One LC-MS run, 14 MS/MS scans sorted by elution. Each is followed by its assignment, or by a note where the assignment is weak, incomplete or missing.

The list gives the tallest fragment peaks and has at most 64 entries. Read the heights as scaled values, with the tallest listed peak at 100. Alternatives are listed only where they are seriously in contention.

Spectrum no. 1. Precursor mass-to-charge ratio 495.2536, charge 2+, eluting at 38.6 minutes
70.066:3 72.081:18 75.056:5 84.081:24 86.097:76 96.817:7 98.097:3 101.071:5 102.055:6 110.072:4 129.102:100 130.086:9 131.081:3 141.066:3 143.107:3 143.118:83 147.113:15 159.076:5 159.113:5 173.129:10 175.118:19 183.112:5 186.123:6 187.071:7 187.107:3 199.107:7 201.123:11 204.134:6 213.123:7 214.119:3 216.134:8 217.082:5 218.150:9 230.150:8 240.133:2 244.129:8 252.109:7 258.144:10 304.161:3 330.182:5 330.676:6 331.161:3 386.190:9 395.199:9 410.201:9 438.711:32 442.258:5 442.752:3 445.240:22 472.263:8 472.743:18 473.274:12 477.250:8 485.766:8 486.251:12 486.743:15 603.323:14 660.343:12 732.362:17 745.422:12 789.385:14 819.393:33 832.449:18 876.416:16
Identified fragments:
mz,ion
175.12,y1 +R
304.16,y2 +E
603.32,y4 +NK[+57.0215]
660.34,y5 +G
330.68,y5^2
789.39,y6 +E
395.20,y6^2
876.42,y7 +S
438.71,y7^2
201.12,b2 +IS
386.19,y6-H2O^2
183.11,b2-H2O
173.13,a2
486.25,precursor-H2O^2
486.74,precursor-NH3^2
86.10,L/I immonium
102.06,E immonium
Peptide candidates:
1. ISEGNK[+57.0215]ER - moderate, 70%
2. none of these - very low, 30%

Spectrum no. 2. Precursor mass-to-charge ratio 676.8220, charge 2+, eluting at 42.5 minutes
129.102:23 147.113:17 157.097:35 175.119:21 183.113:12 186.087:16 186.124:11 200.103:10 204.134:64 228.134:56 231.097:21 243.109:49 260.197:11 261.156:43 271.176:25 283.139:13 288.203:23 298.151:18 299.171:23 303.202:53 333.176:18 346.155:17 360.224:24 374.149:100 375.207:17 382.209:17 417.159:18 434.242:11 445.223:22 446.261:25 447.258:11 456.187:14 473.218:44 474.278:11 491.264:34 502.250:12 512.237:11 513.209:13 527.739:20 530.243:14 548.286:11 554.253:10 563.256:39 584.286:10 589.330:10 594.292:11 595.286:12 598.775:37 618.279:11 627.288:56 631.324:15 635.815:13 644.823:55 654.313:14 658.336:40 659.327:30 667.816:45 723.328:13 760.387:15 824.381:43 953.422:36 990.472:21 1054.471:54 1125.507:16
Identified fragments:
mz,ion
147.11,y1 +K
447.26,y3 +K[+57.0215]D
594.29,y4 +M[+15.9949]
723.33,y5 +E
824.38,y6 +T
953.42,y7 +E
1054.47,y8 +T
527.74,y8^2
1125.51,y9 +A
563.26,y9^2
598.78,y10^2 +A
627.29,y11^2 +G
157.10,b2 +VG
228.13,b3 +A
299.17,b4 +A
760.39,y6-CH4SO
990.47,y8-CH4SO
554.25,y9-H2O^2
595.29,y11-CH4SO^2
618.28,y11-H2O^2
382.21,b5-H2O
129.10,a2
271.18,a4
644.82,precursor-CH4SO^2
667.82,precursor-H2O^2
200.10,int. GAA
Peptide candidates:
1. VGAATETEM[+15.9949]K[+57.0215]DK - low, 45%
2. VGAATETEM[+15.9949]KD[+57.0215]K - very low, 20%
3. VGAATETEM[+15.9949]KDK[+57.0215] - very low, 10%
4. none of these - very low, 25%

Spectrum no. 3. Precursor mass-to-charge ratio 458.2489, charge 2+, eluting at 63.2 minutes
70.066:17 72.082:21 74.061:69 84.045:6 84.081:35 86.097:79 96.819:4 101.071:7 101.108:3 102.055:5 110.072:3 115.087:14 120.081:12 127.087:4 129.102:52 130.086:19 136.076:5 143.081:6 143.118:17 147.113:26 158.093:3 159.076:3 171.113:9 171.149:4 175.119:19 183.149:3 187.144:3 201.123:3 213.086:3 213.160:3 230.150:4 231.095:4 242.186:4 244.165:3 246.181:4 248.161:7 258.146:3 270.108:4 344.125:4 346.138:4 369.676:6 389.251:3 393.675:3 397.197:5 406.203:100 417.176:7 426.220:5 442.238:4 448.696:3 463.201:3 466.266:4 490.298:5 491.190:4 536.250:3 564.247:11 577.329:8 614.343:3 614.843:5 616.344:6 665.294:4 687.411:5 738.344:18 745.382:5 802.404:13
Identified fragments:
mz,ion
175.12,y1 +R
616.34,y5
745.38,y6 +E
802.40,y7 +G
171.11,b2 +IG
158.09,y1-NH3
143.12,a2
72.08,V immonium
84.05,E-H2O immonium
86.10,L/I immonium
101.07,Q immonium
102.06,E immonium
Peptide candidates:
1. IGEN[+0.9840]VQVR - low, 40%
2. IGENVQ[+0.9840]VR - very low, 15%
3. none of these - low, 45%

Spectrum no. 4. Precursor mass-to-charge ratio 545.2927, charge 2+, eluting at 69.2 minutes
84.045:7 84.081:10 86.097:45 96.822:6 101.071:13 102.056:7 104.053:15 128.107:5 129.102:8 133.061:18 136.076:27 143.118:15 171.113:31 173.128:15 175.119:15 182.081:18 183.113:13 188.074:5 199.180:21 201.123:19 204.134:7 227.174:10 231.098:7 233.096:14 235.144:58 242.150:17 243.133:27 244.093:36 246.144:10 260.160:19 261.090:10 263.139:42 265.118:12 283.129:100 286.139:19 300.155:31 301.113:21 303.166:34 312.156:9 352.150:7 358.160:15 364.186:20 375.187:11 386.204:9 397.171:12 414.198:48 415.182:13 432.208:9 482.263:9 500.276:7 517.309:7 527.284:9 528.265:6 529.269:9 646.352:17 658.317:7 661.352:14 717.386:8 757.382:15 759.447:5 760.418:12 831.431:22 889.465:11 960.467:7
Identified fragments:
mz,ion
661.35,y5
760.42,y6 +V
889.47,y7 +E
201.12,b2 +VT
129.10,y1-H2O
183.11,b2-H2O
312.16,b3-H2O
173.13,a2
84.05,E-H2O immonium
84.08,K-NH3 immonium
86.10,L/I immonium
101.07,Q immonium
102.06,E immonium
Peptide candidates:
1. VTEVTD[+57.0215]QLK - very low, 25%
2. VTEVTDQLK[+57.0215] - very low, 10%
3. none of these - moderate, 65%

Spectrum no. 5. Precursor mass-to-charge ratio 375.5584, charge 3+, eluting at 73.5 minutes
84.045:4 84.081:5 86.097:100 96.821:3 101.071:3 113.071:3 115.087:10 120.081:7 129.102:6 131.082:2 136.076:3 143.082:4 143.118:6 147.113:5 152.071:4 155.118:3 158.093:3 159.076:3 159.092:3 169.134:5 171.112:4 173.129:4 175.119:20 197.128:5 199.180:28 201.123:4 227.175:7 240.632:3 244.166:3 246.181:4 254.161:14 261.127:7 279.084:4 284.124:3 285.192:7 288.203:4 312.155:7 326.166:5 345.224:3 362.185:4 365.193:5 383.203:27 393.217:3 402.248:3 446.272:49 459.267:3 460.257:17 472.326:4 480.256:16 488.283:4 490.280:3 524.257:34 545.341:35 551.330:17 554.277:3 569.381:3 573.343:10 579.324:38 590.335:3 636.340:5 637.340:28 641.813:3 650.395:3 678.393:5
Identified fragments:
mz,ion
175.12,y1 +R
288.20,y2 +L
446.27,y4 +AS
545.34,y5 +V
254.16,b2 +RP
383.20,b3 +E
480.26,b4 +P
240.63,b4^2
579.32,b5 +V
678.39,b6 +V
158.09,y1-NH3
365.19,b3-H2O
551.33,a5
650.40,a6
131.08,int. AS-CO
143.12,int. VA-CO
159.08,int. AS
169.13,int. PV-CO
171.11,int. VA
173.13,int. SL-CO
197.13,int. PV
201.12,int. SL
84.05,E-H2O immonium
86.10,L/I immonium
Peptide candidates:
1. RPEPVVASLR via the M+1 peak - very high, 99%
Monoisotopic mass: 1122.6509 Da
Share of listed intensity explained: 59%
Order not shown by the fragments: R1-P2, A7-S8

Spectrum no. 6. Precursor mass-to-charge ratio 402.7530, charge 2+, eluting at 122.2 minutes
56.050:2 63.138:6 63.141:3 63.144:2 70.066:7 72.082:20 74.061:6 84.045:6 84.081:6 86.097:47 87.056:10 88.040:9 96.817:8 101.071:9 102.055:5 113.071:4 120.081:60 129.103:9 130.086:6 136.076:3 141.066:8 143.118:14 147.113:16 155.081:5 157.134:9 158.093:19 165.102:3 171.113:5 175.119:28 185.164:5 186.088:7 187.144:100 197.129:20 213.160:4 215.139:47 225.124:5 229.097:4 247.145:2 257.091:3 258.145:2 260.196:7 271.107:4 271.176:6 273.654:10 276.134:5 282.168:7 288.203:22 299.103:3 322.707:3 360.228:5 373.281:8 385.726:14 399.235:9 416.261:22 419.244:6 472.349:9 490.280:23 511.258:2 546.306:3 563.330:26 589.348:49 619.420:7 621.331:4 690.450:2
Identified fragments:
mz,ion
147.11,y1 +K
260.20,y2 +I
373.28,y3 +L
472.35,y4 +V
619.42,y5 +F
690.45,y6 +A
186.09,b2 +NA
129.10,y1-H2O
130.09,y1-NH3
87.06,a1
158.09,a2
360.23,int. FVL
72.08,V immonium
84.08,K-NH3 immonium
86.10,L/I immonium
120.08,F immonium
Peptide candidates:
1. NAFVLIK - high, 90%
Monoisotopic mass: 803.4905 Da
Mass error: +1.1 ppm
Share of listed intensity explained: 30%
Order not shown by the fragments: none

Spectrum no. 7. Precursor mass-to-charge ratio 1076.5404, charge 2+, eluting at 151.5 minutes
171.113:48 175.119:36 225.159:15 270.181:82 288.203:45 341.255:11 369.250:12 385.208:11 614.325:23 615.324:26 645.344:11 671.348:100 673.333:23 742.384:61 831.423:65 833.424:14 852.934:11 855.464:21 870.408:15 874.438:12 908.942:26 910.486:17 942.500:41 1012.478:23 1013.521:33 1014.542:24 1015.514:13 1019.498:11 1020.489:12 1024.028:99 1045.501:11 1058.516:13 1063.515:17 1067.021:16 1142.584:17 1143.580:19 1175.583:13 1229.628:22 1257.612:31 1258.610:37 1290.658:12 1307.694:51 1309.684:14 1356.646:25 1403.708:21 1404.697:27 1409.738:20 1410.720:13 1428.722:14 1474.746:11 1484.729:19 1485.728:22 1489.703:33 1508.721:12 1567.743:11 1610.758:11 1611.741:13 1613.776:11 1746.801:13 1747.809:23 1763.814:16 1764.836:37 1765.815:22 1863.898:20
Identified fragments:
mz,ion
175.12,y1 +R
288.20,y2 +L
614.33,y5 +PND
671.35,y6 +G
742.38,y7 +A
855.46,y8 +L
942.50,y9 +S
1142.58,y11 +EA
1257.61,y12 +D
171.11,b2 +AV
270.18,b3 +V
369.25,b4 +V
1765.82,y18-H2O
341.26,a4
1143.58,y11+i
1258.61,y12+i
Peptide candidates:
1. AVVVHGAGGFDEASLAGPNDLR - moderate, 75%
2. none of these - very low, 25%

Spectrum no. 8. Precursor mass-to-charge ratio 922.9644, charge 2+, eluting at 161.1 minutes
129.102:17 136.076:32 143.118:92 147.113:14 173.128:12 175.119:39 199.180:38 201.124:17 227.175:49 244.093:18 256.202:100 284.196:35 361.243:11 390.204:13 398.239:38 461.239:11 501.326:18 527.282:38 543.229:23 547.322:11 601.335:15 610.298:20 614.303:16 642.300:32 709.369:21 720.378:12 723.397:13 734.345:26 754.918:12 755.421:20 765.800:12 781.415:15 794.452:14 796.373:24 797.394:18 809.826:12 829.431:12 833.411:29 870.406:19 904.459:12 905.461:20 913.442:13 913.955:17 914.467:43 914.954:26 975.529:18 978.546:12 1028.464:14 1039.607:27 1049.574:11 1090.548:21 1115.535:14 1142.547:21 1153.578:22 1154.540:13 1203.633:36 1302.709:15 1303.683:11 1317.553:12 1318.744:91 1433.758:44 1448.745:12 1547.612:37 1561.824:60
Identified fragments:
mz,ion
147.11,y1 +K
361.24,y3 +TL
547.32,y4 +W
975.53,y8
1090.55,y9 +D
1203.63,y10 +L
1302.71,y11 +V
720.38,y12^2 +H
543.23,b5
642.30,b6 +V
870.41,b8 +LD
129.10,y1-H2O
797.39,y14-NH3^2
614.30,a6
913.96,precursor-H2O^2
Peptide candidates:
1. SFGNHVLDATQQWTLK - very high, 99%
Monoisotopic mass: 1843.9217 Da
Mass error: -4.0 ppm
Share of listed intensity explained: 18%
Order not shown by the fragments: S1-N4, A9-Q12, T14-L15

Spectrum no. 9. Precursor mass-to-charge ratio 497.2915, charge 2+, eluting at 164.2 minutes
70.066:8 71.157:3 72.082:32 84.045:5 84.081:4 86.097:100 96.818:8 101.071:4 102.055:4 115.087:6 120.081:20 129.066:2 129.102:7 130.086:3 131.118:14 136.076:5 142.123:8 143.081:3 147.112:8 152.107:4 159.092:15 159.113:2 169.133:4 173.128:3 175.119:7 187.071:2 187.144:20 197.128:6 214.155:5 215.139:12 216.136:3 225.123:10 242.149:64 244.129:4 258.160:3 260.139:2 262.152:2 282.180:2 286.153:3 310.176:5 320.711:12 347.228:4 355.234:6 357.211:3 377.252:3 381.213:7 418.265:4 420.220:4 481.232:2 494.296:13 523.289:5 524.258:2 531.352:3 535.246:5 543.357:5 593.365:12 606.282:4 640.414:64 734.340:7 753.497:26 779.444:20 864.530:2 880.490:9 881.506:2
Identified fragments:
mz,ion
147.11,y1 +K
310.18,y2 +Y
381.21,y3 +A
494.30,y4 +L
593.37,y5 +V
779.44,y6 +W
880.49,y7 +T
215.14,b2 +LT
129.10,y1-H2O
130.09,y1-NH3
197.13,b2-H2O
187.14,a2
258.16,int. WV-CO
286.15,int. WV
72.08,V immonium
84.08,K-NH3 immonium
86.10,L/I immonium
136.08,Y immonium
159.09,W immonium
Peptide candidates:
1. LTWVLAYK - very high, 99%
Monoisotopic mass: 992.5695 Da
Mass error: -1.1 ppm
Share of listed intensity explained: 44%
Order not shown by the fragments: none

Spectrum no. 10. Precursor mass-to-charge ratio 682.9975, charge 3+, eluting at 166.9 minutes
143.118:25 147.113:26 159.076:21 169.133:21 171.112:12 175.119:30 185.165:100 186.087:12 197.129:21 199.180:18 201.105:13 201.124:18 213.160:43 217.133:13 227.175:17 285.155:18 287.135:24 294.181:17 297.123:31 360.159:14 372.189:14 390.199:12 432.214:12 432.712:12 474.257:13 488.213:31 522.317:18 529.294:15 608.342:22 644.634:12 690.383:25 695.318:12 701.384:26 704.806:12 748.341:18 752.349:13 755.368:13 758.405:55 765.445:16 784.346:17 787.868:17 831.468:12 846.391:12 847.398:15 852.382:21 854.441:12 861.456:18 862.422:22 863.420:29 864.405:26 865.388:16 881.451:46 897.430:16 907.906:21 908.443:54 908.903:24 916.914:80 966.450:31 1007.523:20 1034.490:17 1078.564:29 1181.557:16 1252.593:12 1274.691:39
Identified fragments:
mz,ion
147.11,y1 +K
294.18,y2 +F
784.35,y6
897.43,y7 +L
1034.49,y8 +H
1181.56,y9 +F
1252.59,y10 +A
752.35,y12^2 +NH
787.87,y13^2 +A
852.38,y14^2 +E
916.91,y15^2 +E
966.45,y16^2 +V
644.63,y16^3
213.16,b2 +IV
432.71,b8^2
907.91,y15-H2O^2
847.40,b8-NH3
185.17,a2
Peptide candidates:
1. IVEEANHAFHLNMNMFK via the M+2 peak - very high, 99%
Monoisotopic mass: 2043.9659 Da
Share of listed intensity explained: 33%
Order not shown by the fragments: N6-H7, N12-M15

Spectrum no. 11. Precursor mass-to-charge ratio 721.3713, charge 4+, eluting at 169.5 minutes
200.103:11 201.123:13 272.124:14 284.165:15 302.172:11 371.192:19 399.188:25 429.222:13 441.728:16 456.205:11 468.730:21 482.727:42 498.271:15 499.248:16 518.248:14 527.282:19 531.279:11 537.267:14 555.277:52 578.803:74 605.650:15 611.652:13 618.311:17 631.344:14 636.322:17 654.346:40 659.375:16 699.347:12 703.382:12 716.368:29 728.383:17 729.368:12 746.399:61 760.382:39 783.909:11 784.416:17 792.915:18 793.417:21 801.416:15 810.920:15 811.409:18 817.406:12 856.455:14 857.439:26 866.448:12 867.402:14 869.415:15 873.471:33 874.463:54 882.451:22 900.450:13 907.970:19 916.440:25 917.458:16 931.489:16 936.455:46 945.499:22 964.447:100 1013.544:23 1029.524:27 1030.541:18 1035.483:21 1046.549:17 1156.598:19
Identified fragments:
mz,ion
284.17,b3 +SPV
399.19,b4 +D
456.21,b5 +G
555.28,b6 +V
654.35,b7 +V
801.42,b8 +F
916.44,b9 +D
1029.52,b10 +L
792.92,b16^2
866.45,b17^2 +F
537.27,b6-H2O
783.91,b16-H2O^2
857.44,b17-H2O^2
907.97,b18-H2O^2
371.19,a4
527.28,a6
272.12,int. VDG
784.42,b16-H2O^2+i
793.42,b16^2+i
Peptide candidates:
1. SPVDGVVFDLKPTATGFTAQSTQTVM[+57.0215]K - very low, 15%
2. SPVDGVVFDLK[+57.0215]PTATGFTAQSTQTVMK - very low, 15%
3. none of these - moderate, 70%

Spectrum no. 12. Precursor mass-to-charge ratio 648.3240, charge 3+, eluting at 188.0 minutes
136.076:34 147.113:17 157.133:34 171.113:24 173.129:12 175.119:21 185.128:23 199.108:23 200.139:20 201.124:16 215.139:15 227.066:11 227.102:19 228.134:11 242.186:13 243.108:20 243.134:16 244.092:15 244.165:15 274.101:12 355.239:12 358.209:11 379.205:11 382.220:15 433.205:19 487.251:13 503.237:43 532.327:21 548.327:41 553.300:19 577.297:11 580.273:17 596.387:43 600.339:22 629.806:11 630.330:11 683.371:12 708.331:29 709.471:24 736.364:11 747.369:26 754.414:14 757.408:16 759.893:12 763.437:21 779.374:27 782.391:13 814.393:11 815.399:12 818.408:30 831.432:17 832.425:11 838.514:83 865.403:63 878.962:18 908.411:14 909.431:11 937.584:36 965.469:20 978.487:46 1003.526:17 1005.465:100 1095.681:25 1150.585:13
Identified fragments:
mz,ion
147.11,y1 +K
244.17,y2 +P
358.21,y3 +N
487.25,y4 +E
600.34,y5 +I
747.37,y6 +M[+15.9949]
818.41,y7 +A
965.47,y8 +F
736.36,b6
865.40,b7 +E
433.21,b7^2
978.49,b8 +I
683.37,y6-CH4SO
242.19,a2
Peptide candidates:
1. [+57.0215]-VLEHAEEIFAM[+15.9949]IENPK - very low, 30%
2. VLEH[+57.0215]AEEIFAM[+15.9949]IENPK - very low, 25%
3. VLEHAE[+57.0215]EIFAM[+15.9949]IENPK - very low, 10%
4. VLE[+57.0215]HAEEIFAM[+15.9949]IENPK - very low, 5%
5. none of these - very low, 30%

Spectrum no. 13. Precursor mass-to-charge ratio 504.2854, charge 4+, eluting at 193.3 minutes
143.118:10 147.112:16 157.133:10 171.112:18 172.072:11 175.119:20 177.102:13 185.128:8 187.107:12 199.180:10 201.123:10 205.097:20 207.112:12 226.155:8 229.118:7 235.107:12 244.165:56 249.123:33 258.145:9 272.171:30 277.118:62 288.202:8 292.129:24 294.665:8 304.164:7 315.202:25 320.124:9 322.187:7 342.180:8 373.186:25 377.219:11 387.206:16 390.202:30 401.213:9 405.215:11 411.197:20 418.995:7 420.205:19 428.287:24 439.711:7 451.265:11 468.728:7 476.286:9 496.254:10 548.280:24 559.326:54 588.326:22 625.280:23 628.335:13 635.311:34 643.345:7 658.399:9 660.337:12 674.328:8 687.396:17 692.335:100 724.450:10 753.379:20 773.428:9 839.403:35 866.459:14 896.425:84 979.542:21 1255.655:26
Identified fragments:
mz,ion
147.11,y1 +K
244.17,y2 +P
315.20,y3 +A
428.29,y4 +I
559.33,y5 +M
658.40,y6 +V
277.12,b2 +FE
390.20,b3 +L
1255.66,b11
628.34,b11^2
226.16,y2-H2O
249.12,a2
625.28,int. PPTDVD
Peptide candidates:
1. FELIKPPTDVDVVMIAPK via the M+2 peak - very high, 99%
Monoisotopic mass: 2011.1064 Da
Share of listed intensity explained: 31%
Order not shown by the fragments: F1-E2, I4-D11

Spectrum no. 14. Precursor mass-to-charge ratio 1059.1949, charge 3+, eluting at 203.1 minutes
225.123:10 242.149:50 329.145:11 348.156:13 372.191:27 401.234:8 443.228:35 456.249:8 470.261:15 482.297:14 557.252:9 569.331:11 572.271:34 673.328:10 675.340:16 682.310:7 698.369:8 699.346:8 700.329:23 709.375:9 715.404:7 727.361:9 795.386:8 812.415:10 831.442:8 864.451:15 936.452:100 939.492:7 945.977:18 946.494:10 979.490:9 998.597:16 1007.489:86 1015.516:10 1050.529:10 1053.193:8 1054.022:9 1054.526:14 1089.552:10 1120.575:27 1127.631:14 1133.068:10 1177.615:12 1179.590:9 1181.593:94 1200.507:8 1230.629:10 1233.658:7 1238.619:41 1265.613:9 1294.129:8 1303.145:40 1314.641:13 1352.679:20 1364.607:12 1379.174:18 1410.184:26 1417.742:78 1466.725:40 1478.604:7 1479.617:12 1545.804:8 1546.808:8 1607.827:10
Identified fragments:
mz,ion
1054.02,y20^2
1089.55,y21^2 +A
1133.07,y22^2 +S
1181.59,y23^2 +P
1238.62,y24^2 +N
1303.15,y25^2 +E
1352.68,y26^2 +V
1410.18,y27^2 +D
1466.73,y28^2 +L
242.15,b2 +IQ
470.26,b4 +LD
569.33,b5 +V
698.37,b6 +E
812.42,b7 +N
1294.13,y25-H2O^2
225.12,b2-NH3
795.39,b7-NH3
1265.61,b12-H2O
329.15,int. EAQ
1054.53,y20^2+i
Peptide candidates:
1. IQLDVENPSASEGILEASGEAQRFPVGFGR via the M+2 peak - high, 90%
Monoisotopic mass: 3172.5789 Da
Share of listed intensity explained: 36%
Order not shown by the fragments: I1-Q2, S11-R30

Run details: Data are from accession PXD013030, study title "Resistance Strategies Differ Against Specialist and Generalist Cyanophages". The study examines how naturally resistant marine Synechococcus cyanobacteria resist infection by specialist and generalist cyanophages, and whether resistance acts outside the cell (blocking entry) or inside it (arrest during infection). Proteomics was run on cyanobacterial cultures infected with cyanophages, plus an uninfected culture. Sample conditions: organism: Synechococcus; treatment: uninfected. Proteins were proteolysed with trypsin. MS instrument: Q Exactive | fragmentation: HCD.